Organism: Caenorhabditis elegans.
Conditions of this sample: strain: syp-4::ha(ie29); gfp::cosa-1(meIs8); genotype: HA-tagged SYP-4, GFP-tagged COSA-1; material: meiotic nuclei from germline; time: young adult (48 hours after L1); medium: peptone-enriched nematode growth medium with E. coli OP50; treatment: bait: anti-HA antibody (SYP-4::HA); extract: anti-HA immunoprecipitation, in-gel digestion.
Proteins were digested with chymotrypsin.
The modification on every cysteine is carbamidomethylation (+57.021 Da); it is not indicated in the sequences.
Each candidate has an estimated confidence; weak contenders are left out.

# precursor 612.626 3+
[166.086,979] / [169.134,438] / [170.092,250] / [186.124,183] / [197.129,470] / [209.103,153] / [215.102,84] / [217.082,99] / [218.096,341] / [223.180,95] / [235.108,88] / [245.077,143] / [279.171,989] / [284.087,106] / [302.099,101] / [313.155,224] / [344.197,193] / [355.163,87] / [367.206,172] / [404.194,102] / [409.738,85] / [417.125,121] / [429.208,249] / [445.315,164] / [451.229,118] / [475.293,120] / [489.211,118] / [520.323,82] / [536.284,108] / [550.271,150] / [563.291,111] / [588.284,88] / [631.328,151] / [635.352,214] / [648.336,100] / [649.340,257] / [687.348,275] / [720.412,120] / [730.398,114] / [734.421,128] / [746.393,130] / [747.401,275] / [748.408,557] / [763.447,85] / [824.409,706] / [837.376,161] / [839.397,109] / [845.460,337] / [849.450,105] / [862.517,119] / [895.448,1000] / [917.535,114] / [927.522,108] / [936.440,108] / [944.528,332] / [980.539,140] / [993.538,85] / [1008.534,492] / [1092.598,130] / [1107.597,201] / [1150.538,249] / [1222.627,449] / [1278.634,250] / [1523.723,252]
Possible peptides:
#1 NMKDVVHALVDEGDFF: 99%
Modified residues: none | Cleavages seen: 10 of 15 | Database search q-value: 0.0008 | From protein: Propionyl-CoA carboxylase beta chain, mitochondrial (pccb-1, Q20676) | Protein positions: 311-326 | Observed mass: 1834.856 Da | Residues whose order the peaks leave open: N1-D4, E12-D14
Fragment assignments:
895.448,b_8
166.086,y_1
824.409,b_7
1008.534,b_9
1222.627,b_11
218.096,a_2
687.348,b_6
1523.723,b_14
313.155,y_2
1107.597,b_10
980.539,a_9
417.125,DEGD internal
489.211,b_4
451.229,DVVH internal
284.087,DEG-H2O internal
404.194,b_7-NH3^2
302.099,DEG internal
588.284,b_5